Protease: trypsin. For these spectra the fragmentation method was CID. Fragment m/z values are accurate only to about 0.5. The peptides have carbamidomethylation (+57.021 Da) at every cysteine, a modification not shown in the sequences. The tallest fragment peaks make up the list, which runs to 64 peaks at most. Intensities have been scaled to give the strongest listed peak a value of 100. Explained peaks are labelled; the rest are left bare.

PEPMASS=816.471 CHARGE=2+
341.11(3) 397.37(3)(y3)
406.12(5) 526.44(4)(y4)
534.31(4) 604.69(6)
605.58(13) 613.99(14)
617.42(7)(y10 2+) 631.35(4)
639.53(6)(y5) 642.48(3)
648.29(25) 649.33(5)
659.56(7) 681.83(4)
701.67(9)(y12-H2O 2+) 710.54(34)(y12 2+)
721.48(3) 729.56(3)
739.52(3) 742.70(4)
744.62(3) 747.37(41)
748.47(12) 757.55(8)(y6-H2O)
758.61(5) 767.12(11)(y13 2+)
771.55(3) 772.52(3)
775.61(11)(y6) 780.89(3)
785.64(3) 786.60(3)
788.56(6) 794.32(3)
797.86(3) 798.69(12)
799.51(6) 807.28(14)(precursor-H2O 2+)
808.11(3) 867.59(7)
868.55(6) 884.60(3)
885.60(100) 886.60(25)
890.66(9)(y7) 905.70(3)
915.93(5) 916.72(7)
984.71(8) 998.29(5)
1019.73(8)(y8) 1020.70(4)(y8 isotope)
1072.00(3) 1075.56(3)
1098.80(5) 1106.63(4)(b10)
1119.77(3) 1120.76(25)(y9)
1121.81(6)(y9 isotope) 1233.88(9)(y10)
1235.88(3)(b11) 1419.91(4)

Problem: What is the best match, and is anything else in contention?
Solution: VLGEITEDK(+8)LEIVR(+10)
Match probability: 99%
Lower-ranked matches: none

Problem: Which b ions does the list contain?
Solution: b10 and b11.